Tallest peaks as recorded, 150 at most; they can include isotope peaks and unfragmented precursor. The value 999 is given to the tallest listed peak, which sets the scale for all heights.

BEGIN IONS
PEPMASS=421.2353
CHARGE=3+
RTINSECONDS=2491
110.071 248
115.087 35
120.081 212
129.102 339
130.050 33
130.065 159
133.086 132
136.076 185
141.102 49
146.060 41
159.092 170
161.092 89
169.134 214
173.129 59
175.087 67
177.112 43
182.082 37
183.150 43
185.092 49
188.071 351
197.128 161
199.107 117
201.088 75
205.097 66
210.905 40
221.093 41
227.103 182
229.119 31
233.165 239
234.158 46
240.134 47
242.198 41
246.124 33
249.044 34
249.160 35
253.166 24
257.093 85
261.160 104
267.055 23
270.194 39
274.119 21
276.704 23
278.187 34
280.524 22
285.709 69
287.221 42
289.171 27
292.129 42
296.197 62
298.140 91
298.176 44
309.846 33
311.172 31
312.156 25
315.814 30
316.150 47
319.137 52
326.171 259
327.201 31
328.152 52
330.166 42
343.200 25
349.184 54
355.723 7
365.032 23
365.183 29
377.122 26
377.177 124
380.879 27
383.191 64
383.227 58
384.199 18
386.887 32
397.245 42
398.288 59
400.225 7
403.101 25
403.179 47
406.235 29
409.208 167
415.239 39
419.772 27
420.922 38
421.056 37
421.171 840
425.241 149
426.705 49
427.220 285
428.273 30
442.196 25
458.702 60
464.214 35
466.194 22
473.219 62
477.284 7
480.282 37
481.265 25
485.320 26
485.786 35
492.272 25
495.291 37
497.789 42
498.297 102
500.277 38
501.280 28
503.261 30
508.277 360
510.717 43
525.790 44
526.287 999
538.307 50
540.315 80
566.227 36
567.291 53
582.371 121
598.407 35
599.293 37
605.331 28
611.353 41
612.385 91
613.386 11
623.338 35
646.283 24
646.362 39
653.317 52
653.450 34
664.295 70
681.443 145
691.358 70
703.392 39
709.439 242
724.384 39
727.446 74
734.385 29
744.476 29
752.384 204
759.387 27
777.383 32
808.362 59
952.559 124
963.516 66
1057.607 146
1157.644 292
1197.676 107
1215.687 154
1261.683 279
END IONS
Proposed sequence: RIKSLEKDSW
Est. probability: 90%
Modified residues: none
Elemental formula: C56H92N16O17
Calculated monoisotopic mass: 1260.6826 Da
Precursor mass error: +1.1 ppm
Share of listed intensity explained: 11%
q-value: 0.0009
From protein: Cingulin (CGN, Q9P2M7)
Protein positions: 1148-1157
Taxon: Homo sapiens
Precursor neutral mass: 1260.684 Da
Fragment matches:
205.097 → y1
292.129 → y2
664.295 → y5
777.383 → y6
270.194 → b2
398.288 → b3
485.320 → b4
598.407 → b5
727.446 → b6
428.273 → b7^2
485.786 → b8^2
1057.607 → b9
274.119 → y2-H2O
646.283 → y5-H2O
253.166 → b2-NH3
234.158 → b4-H2O^2
709.439 → b6-H2O
952.559 → b8-H2O
242.198 → a2
415.239 → prec-H2O^3
159.092 → imm W

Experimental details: Source organism: Homo sapiens. Experimental condition: material: primary tumor tissue (colon); clinical group: colorectal adenocarcinoma; extract: HLA class I peptides (W6/32 immunoprecipitation). Digestion enzyme: none used. Data were collected on Orbitrap Ascend.